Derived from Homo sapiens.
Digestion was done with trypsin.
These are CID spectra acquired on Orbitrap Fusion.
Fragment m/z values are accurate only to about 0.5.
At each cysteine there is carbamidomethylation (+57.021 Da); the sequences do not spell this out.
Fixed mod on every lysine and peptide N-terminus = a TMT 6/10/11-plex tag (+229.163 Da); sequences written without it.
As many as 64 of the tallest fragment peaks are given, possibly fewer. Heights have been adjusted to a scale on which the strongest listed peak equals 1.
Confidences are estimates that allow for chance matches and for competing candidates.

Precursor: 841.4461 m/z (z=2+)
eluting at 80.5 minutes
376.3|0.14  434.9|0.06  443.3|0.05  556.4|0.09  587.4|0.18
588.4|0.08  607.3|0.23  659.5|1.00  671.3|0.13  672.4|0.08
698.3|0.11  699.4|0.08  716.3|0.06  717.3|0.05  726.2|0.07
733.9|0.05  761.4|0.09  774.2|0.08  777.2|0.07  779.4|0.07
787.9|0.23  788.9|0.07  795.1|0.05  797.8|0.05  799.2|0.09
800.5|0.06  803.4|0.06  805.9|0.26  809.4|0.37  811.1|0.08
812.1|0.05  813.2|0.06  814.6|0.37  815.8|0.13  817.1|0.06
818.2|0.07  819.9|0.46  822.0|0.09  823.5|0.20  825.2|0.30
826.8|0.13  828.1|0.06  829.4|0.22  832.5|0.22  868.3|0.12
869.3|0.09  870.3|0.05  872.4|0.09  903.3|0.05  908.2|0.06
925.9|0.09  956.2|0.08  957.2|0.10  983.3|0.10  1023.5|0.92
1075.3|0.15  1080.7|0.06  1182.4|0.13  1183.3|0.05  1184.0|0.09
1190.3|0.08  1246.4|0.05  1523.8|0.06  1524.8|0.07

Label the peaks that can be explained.
376.3: y1 +K, 659.5: y3 +PW, 607.3: b3 +YVD, 779.4: b5 +AT, 1023.5: b7 +ED, 443.3: y5-H2O++, 761.4: b5-H2O, 832.5: precursor-H2O++

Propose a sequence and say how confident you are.
YVDATEDPWK
Confidence in the match: 99%

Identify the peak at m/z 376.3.
m/z 376.3 is due to y1, that is, the last residue (K), charge 1+.

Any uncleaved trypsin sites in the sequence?
Zero.

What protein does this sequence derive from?
S-formylglutathione hydrolase (ESD, P10768), residues 106 to 115.